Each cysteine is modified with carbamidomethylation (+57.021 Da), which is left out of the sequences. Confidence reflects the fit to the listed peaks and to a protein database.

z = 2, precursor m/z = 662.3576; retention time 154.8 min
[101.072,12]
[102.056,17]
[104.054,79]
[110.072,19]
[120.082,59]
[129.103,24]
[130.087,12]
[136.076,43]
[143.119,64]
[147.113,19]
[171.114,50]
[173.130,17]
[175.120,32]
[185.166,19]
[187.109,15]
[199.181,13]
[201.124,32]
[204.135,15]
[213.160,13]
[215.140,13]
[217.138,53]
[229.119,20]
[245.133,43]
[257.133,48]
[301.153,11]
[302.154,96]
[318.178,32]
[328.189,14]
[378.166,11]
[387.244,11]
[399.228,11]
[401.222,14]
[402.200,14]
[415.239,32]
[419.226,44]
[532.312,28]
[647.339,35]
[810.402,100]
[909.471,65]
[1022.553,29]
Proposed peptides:
#1 GIMLVYDITNGK, probability 0.99
Theoretical neutral mass: 1322.6904 Da
Mass error: +7.7 ppm
Intensity explained: 80%
From protein: Ras-related protein Rab-10 (RAB10, P61026)
Taxon: Homo sapiens
Neutral mass: 1322.701 Da
Order not shown by the fragments: G1-I2
Peak annotations:
[101.072,12] n/a
[102.056,17] n/a
[104.054,79] imm M
[110.072,19] n/a
[120.082,59] n/a
[129.103,24] y1-H2O
[130.087,12] y1-NH3
[136.076,43] imm Y
[143.119,64] a2
[147.113,19] y1
[171.114,50] b2
[173.130,17] n/a
[175.120,32] n/a
[185.166,19] int LV-CO
[187.109,15] y2-NH3
[199.181,13] n/a
[201.124,32] int DI-CO
[204.135,15] y2
[213.160,13] int LV
[215.140,13] int IT
[217.138,53] int IM-CO
[229.119,20] int DI
[245.133,43] int IM
[257.133,48] n/a
[301.153,11] y3-NH3
[302.154,96] b3
[318.178,32] y3
[328.189,14] n/a
[378.166,11] int VYD
[387.244,11] a4
[399.228,11] n/a
[401.222,14] n/a
[402.200,14] y4-NH3
[415.239,32] b4
[419.226,44] y4
[532.312,28] y5
[647.339,35] y6
[810.402,100] y7
[909.471,65] y8
[1022.553,29] y9

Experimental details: Material from Homo sapiens was analysed. Sample details: material: colorectal tissue, microdissected cells (FFPE); clinical group: cancer. Fragmentation = HCD.